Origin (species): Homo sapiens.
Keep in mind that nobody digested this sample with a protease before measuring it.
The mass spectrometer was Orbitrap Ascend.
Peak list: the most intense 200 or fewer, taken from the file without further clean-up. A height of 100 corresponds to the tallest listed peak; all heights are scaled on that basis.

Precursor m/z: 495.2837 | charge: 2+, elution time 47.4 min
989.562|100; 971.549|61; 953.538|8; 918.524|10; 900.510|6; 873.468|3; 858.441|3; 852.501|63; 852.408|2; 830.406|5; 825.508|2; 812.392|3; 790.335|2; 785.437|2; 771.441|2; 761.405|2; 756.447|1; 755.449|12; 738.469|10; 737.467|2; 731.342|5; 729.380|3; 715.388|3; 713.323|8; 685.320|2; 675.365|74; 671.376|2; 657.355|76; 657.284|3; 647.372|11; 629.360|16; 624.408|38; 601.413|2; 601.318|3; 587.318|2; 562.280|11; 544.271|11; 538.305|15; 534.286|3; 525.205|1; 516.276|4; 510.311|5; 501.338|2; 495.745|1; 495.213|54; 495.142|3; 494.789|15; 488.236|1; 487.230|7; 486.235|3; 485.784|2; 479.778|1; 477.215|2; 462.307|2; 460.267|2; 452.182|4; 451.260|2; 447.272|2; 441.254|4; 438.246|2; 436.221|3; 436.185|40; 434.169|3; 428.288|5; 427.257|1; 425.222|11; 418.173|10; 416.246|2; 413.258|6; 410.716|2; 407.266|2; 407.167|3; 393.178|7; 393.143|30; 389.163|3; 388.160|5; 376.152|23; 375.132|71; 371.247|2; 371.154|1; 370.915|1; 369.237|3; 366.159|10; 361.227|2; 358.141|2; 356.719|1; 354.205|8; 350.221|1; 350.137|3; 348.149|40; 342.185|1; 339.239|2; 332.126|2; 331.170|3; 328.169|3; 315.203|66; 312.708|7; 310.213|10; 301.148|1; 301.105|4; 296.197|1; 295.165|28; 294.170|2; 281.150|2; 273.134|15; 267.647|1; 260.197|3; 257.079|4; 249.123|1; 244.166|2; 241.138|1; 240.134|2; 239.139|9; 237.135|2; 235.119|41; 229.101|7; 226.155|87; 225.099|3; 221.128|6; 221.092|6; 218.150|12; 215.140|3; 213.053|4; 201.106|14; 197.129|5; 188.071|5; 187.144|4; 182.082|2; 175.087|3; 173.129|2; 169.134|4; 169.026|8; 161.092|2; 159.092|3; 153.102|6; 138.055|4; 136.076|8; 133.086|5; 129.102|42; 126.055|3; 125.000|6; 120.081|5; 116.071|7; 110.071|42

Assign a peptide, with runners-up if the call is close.
1. HPMPVLPKA | 99%

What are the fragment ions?
y2 218.150 | y3 315.203 | y4 428.288 | y6 624.408 | y6++ 312.708 | y7 755.449 | y8 852.501 | b2 235.119 | b3 366.159 | b5 562.280 | b6 675.365 | b8 900.510 | b3-H2O 348.149 | b5-H2O 544.271 | b6-H2O 657.355 | a5 534.286 | a6 647.372 | precursor 989.562 | int(PVL) 310.213 | int(MPV) 328.169 | int(LPK) 339.239 | int(PVLP) 407.266 | int(PMPV) 425.222 | int(MPVL) 441.254 | int(PMPVL) 538.305 | imm(H) 110.071 | y7 isotope 756.447